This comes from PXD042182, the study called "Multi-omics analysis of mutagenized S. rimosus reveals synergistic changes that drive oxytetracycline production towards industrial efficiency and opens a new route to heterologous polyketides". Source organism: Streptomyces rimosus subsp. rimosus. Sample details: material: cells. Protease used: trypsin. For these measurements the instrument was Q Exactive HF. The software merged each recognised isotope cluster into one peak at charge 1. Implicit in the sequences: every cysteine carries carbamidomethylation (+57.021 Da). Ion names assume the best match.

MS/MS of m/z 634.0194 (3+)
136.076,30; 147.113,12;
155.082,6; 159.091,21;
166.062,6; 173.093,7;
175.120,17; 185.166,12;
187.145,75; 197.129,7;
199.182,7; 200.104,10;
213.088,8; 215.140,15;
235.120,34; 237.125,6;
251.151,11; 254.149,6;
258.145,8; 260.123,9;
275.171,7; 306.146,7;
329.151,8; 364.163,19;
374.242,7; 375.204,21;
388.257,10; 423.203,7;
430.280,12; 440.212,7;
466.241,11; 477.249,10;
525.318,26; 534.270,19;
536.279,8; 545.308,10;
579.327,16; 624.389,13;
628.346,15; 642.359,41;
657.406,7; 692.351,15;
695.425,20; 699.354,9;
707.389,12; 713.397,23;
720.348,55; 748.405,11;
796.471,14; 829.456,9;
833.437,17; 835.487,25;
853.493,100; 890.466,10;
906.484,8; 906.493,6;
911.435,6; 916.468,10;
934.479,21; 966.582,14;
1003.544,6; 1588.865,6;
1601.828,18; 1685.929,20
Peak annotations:
* 147.11 = y1
* 155.08 = internal-TA-18
* 159.09 = W immonium
* 173.09 = internal-TA
* 187.15 = a2
* 197.13 = b2-18
* 215.14 = b2
* 235.12 = internal-PH
* 251.15 = internal-HL
* 258.15 = y2-17
* 275.17 = y2
* 364.16 = internal-PHE
* 388.26 = y3
* 477.25 = internal-IPHE
* 525.32 = y4
* 534.27 = internal-PHELG
* 624.39 = y5
* 628.35 = prec-17(3+)
* 695.43 = y6
* 720.35 = internal-PHELGW
* 748.41 = b7
* 796.47 = y7
* 835.49 = y8-18
* 853.49 = y8
* 906.48 = a8
* 916.47 = b8-18
* 934.48 = b8
* 966.58 = y9
* 1588.87 = y14
* 1685.93 = y15
Candidate peptides:
#1 TIPHELGWIGTAVHLQK - 0.99
Modified residues: none; Monoisotopic mass: 1899.0367 Da; Cleavages seen: 12 of 16; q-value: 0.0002; Observed mass: 1899.036 Da; Order taken from the database: T1-I2, H4-G7